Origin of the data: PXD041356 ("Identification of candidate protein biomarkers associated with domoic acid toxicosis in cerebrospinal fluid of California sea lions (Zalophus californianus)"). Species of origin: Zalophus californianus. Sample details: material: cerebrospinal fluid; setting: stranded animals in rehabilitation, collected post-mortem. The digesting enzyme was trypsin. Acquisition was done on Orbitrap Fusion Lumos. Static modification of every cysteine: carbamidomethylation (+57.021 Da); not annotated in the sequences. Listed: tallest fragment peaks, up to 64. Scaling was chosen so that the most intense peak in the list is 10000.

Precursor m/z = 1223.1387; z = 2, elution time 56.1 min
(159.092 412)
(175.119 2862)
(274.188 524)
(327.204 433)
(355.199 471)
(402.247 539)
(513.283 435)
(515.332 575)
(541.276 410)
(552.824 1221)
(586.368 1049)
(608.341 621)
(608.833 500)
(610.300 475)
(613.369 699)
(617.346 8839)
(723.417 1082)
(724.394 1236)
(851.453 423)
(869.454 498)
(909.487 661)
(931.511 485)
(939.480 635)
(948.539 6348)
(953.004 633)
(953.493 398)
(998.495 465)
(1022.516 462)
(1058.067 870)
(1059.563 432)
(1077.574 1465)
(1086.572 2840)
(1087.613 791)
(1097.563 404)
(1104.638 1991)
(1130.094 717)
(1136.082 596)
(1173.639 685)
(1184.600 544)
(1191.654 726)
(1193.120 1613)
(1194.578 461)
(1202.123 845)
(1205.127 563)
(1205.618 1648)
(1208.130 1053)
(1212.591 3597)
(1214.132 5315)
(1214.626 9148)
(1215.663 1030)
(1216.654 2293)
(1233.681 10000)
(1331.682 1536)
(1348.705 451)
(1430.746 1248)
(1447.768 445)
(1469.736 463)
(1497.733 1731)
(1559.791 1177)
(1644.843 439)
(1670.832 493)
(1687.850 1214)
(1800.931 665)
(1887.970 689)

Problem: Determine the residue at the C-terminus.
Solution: Arginine, symbol R.

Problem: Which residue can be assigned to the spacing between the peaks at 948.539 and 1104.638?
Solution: A difference of 156.099 is observed; it matches arginine (R), residue mass 156.101.

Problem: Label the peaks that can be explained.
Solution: 159.092: Imm-W, 175.119: y1+, 274.188: y2+, 355.199: int. SGPL, 402.247: y3+, 513.283: a5+, 515.332: y4+, 541.276: b5+, 586.368: y5+, 608.341: y10-H2O++, 608.833: y10-NH3++, 610.300: b6-H2O+, 617.346: y10++, 723.417: y6+, 724.394: y12++, 851.453: b8-H2O+, 869.454: b8+, 909.487: y15++, 931.511: y8-NH3+, 948.539: y8+, 953.004: y16++, 998.495: b9+, 1022.516: b18++, 1058.067: y18++, 1077.574: y19-H2O++, 1086.572: y19++, 1087.613: y9-NH3+, 1097.563: b10+, 1104.638: y9+, 1130.094: y20++, 1136.082: b20++, 1184.600: a11+, 1194.578: b11-H2O+, 1212.591: b11+, 1214.132: precursor-H2O++, 1214.626: precursor-NH3++, 1215.663: y10-H2O+, 1216.654: y10-NH3+, 1233.681: y10+, 1331.682: y11-NH3+, 1348.705: y11+, 1430.746: y12-NH3+, 1447.768: y12+, 1469.736: a13+, 1497.733: b13+, 1559.791: y13-NH3+, 1687.850: y14-NH3+, 1800.931: y15-NH3+, 1887.970: y16-NH3+

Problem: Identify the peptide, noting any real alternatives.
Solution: WSGPLSLQEVDERPQHALQVR - confident, 99%

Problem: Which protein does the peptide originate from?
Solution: Phosphatidylethanolamine-binding protein 1 (PEBP1, A0A6J2BRS3), residues 8 to 28.

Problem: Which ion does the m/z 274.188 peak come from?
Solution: m/z 274.188: y2+, the last 2 residues (VR), charge 1+.